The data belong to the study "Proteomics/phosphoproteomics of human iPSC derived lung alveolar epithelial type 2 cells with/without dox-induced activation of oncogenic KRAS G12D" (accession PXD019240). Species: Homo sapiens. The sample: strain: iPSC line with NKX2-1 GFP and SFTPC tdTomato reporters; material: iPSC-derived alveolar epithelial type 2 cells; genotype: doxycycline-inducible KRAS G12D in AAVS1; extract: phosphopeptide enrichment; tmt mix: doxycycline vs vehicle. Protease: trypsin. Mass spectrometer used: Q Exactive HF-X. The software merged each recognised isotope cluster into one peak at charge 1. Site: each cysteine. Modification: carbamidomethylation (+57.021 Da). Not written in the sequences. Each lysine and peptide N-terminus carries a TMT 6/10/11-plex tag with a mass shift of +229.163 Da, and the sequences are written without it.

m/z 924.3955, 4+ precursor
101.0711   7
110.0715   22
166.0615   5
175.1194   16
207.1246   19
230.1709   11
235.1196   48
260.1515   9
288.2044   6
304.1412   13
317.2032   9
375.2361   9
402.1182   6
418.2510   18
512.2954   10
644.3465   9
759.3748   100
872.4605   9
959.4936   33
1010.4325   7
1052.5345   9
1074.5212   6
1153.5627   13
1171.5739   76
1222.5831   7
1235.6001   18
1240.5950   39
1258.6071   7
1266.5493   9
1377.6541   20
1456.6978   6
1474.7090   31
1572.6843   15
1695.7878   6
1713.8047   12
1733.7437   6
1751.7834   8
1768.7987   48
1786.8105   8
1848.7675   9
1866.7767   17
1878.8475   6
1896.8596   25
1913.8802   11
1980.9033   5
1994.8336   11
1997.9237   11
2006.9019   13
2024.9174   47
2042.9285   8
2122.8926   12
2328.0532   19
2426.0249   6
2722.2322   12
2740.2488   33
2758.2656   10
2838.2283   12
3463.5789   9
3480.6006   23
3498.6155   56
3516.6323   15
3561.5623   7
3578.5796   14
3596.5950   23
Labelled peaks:
y1 175.1194
y2 288.2044
y3 375.2361
y4 512.2954
y8 872.4605
y9 959.4936
y10 1074.5212
y11 1171.5739
y14 1572.6843
b1 317.2032
b2 418.2510
b4 644.3465
b5 759.3748
b7 1052.5345
b14 1866.7767
b15 1994.8336
b16 2122.8926
y11-H2O 1153.5627
y12-H3PO4 1240.5950
y13-H3PO4 1377.6541
y14-H3PO4 1474.7090
y25-H3PO4 2838.2283
b9-H3PO4 1235.6001
b13-H2O 1733.7437
b14-H3PO4 1768.7987
b14-H2O 1848.7675
b15-H3PO4 1896.8596
b16-H3PO4 2024.9174
b19-H3PO4 2426.0249
internal PH-CO 207.1246
internal PH 235.1196
internal PHS(ph) 402.1182
immonium Q 101.0711
immonium H 110.0715
tag ion 230.1709
Possible identities:
1. STPEDHRNS(ph)STETDQQPHS(ph)PDSSSSVHSIR (toss-up, 60%)
2. STPEDHRNSS(ph)TETDQQPHS(ph)PDSSSSVHSIR (long shot, 20%)
3. STPEDHRNSST(ph)ETDQQPHS(ph)PDSSSSVHSIR (long shot, 15%)
From protein: Protein Jade-3 (JADE3, Q92613); Residues: 548-577; Taxon: Homo sapiens; Observed mass: 3693.553 Da